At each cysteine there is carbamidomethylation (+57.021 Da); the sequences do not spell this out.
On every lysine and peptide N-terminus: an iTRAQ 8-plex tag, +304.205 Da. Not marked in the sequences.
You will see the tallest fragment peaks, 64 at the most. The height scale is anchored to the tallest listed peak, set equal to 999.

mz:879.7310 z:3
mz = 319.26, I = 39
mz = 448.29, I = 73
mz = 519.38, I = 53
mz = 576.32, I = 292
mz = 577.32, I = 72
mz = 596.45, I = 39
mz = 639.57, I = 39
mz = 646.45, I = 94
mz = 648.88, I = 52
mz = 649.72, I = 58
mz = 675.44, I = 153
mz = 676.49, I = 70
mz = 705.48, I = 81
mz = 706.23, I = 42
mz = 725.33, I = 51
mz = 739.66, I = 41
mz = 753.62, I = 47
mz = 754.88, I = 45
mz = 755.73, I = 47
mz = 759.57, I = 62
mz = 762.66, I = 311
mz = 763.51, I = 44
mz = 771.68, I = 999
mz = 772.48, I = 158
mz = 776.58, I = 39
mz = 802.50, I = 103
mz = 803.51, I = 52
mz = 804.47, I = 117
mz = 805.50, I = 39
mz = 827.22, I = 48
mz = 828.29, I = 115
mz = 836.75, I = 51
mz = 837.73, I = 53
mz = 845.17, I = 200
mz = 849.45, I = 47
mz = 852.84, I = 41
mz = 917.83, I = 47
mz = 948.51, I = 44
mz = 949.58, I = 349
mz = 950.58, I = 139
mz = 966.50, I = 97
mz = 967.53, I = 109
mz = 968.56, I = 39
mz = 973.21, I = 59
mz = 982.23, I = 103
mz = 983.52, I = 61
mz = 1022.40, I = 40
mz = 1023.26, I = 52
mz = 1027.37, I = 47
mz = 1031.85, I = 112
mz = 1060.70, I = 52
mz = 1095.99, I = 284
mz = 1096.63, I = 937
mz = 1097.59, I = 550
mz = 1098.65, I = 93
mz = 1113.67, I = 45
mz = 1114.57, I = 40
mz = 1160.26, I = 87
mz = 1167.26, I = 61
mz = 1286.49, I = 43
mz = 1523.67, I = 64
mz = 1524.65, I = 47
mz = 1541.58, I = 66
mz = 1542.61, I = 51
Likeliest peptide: YGNYFFPGTGDM(+15.99)YEVGAESGR
Estimated confidence: very strong, 99%
Molecular formula: C111[13C]7H165N28[15N]O38S; Calculated monoisotopic mass: 2636.1796 Da; Mass error: -3.2 ppm; Bond coverage: 13 of 20; Protein match: Histone deacetylase 3 (Hdac3, Q6P6W3); Position in protein: 195-215; Order not fixed by the main ion series: Y1-N3, P7-T9, G10-D11, S19-R21
Labelled peaks: 319.26 (y3 +SGR), 448.29 (y4 +E), 519.38 (y5 +A), 576.32 (y6 +G), 675.44 (y7 +V), 804.47 (y8 +E), 967.53 (y9 +Y), 1286.49 (y12 +GDM(+15.99)), 771.68 (y15^2+ +PGT), 845.17 (y16^2+ +F), 639.57 (b3 +YGN), 802.50 (b4 +Y), 949.58 (b5 +F), 1096.63 (b6 +F), 762.66 (b11^2+), 982.23 (b14^2+ +M(+15.99)YE), 1031.85 (b15^2+ +V), 1095.99 (b17^2+ +GA), 1160.26 (b18^2+ +E), 753.62 (b11-18^2+), 577.32 (y6 isotope), 676.49 (y7 isotope), 803.51 (b4 isotope), 805.50 (y8 isotope), 950.58 (b5 isotope), 968.56 (y9 isotope), 1097.59 (b6 isotope)

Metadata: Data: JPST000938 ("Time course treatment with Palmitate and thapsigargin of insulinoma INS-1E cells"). The sample was sourced from Rattus rattus. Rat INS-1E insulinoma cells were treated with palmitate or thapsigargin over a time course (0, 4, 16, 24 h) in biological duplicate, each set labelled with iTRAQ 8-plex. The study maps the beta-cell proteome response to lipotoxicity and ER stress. Digested with trypsin. Peptides were fragmented with CID and the spectra were recorded on LTQ Orbitrap Velos. The fragment scans are low resolution (about ±0.5 m/z).